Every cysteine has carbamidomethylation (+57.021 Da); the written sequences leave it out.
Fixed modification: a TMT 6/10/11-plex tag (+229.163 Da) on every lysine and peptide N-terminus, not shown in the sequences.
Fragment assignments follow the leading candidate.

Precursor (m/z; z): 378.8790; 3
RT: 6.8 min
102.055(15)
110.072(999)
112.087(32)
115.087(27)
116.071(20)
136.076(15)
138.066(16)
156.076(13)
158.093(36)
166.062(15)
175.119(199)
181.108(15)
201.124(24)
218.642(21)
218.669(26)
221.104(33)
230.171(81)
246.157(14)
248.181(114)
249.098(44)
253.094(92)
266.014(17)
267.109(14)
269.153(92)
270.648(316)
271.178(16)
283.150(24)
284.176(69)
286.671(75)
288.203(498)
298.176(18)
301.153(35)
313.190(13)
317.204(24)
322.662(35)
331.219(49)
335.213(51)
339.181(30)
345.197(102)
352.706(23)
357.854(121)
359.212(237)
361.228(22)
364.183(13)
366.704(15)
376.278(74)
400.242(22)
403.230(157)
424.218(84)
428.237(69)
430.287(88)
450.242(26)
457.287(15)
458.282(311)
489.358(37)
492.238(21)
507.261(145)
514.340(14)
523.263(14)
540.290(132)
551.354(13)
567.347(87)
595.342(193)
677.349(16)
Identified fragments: [(175.119, "y1+"), (288.203, "y2+"), (403.230, "y3+"), (540.290, "y4+"), (270.648, "y4++"), (677.349, "y5+"), (339.181, "y5++"), (359.212, "b1+"), (458.282, "b2+"), (595.342, "b3+"), (298.176, "b3++"), (366.704, "b4++"), (424.218, "b5++"), (158.093, "y1-NH3+"), (271.178, "y2-NH3+"), (523.263, "y4-NH3+"), (331.219, "a1+"), (430.287, "a2+"), (567.347, "a3+"), (253.094, "HD internal"), (102.055, "imm E"), (110.072, "imm H"), (112.087, "imm R-NH3"), (230.171, "cleaved tag")]
Best hit: EVHHDIR (99%)
Mods: only the fixed ones | Calculated mass: 1133.6144 Da | Intensity explained: 70% | Organism: Rattus norvegicus | Order taken from the database: none

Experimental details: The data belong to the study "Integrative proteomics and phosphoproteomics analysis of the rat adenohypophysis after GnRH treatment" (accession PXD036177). Sampled organism(s): Rattus norvegicus. The sample: material: adenohypophysis; multiplexed conditions: negative control and GnRH (gonadorelin) treated. Proteolysis was carried out with trypsin. Precursors were fragmented using HCD; instrument: Q Exactive HF.